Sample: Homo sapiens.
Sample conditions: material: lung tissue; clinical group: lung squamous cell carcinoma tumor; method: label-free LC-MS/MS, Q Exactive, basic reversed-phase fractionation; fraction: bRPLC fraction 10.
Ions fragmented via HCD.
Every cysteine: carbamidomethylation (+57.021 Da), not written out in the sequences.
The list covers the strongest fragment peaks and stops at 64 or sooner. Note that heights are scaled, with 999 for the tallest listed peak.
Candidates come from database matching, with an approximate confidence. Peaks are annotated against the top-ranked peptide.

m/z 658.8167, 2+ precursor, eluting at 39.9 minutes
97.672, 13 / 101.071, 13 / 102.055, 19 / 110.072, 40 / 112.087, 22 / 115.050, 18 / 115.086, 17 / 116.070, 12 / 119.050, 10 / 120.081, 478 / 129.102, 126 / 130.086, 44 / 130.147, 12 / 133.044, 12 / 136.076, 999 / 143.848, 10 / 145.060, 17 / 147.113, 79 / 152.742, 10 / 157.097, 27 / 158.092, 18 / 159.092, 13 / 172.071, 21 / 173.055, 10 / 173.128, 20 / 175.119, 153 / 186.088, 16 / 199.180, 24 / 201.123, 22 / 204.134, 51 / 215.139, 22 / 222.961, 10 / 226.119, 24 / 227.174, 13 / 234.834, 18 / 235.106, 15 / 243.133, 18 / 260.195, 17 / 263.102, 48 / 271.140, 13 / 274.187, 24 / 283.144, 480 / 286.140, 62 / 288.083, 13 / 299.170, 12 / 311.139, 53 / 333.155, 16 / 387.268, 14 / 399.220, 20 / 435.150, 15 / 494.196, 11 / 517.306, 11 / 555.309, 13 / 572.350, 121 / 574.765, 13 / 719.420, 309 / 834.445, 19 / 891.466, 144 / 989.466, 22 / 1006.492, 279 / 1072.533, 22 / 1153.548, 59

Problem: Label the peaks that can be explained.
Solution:
y1 +R	175.119
y2 +V	274.187
y3 +I	387.268
y5 +GQ	572.350
y6 +F	719.420
y7 +D	834.445
y8 +G	891.466
y9 +D	1006.492
b2 +YF	311.139
y1-NH3	158.092
y9-NH3	989.466
a2	283.144
int DG-CO	145.060
int DG	173.055
int GQ	186.088
int FD-CO	235.106
int FD	263.102
int DGD	288.083
int GQI	299.170
int FGQ	333.155
int FDGD	435.150
immonium Q	101.071
immonium R-NH3	112.087
immonium F	120.081
immonium Y	136.076

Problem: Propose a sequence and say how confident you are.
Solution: YFDGDFGQIVR (secure)

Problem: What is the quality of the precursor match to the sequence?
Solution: We calculate m/z 658.8171, so the error is -0.6 ppm.